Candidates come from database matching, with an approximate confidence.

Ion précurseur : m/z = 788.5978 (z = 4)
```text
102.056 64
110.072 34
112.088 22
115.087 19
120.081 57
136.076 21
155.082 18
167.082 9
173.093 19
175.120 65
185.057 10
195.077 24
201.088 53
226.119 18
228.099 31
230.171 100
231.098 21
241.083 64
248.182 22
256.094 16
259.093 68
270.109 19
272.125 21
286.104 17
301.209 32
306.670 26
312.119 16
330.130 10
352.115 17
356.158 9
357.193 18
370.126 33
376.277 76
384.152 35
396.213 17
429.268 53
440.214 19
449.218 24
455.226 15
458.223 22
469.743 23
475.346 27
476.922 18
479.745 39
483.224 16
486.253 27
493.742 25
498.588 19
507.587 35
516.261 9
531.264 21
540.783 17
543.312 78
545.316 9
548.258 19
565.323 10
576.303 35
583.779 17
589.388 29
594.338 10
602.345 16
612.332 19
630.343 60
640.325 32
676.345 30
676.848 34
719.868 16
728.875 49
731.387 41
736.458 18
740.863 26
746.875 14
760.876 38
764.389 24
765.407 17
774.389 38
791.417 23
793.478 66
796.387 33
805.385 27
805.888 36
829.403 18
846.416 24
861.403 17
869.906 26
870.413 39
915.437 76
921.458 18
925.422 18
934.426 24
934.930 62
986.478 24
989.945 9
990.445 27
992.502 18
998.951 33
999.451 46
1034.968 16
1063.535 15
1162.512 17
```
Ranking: {"[TMT6plex]-AQNSTDS[Phospho]AAEEEEEAEAAAFPEAYRR": 0.98}
Modified residues: a TMT 6/10/11-plex tag on the N-terminus and phosphorylation on S7
Chemical formula: C125[13C]4H197N35[15N]O54P
Theoretical neutral mass: 3150.3618 Da
Mass error: +0.1 ppm
Backbone bonds with an ion: 18 of 25
Source protein: Brain-enriched guanylate kinase-associated protein (Begain, Q68EF6)
Residues: 259-284
Residues whose order the peaks leave open: S7-A9, A15-E16, P21-E22, A23-R25
Ion assignments:
230.171 → intact tag
543.312 → b3+
915.437 → b7-H3PO4+
175.120 → y1+
102.056 → immonium E
630.343 → b4+
120.081 → immonium F
429.268 → b2+
999.451 → y17++ isotope
731.387 → b5+
870.413 → y15++ isotope
774.389 → y6-NH3+
805.888 → y14++ isotope
576.303 → y10++
676.848 → y12++ isotope
998.951 → y17++
796.387 → y14-H2O++
301.209 → b1+
676.345 → y12++
990.445 → y17-NH3++
805.385 → y14++
740.863 → y13++
869.906 → y15++
986.478 → b8-H3PO4+
934.426 → y16++
846.416 → b6+
469.743 → y7++
791.417 → y6+
112.088 → immonium R-NH3
136.076 → immonium Y
272.125 → internal AAE
612.332 → b4-H2O+
921.458 → y7-NH3+
925.422 → y16-H2O++
992.502 → y8-NH3+
396.213 → y6++
861.403 → y15-NH3++
540.783 → y9++
312.119 → internal AEE-H2O
602.345 → a4+
1063.535 → y9-NH3+
565.323 → y4+
330.130 → internal AEE
989.945 → y17-H2O++

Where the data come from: Species: Mus musculus. Conditions of this sample: method: TMT labelled, phosphopeptide enrichment, LC-MS/MS. Protease used: trypsin. Fragment ions were generated by HCD.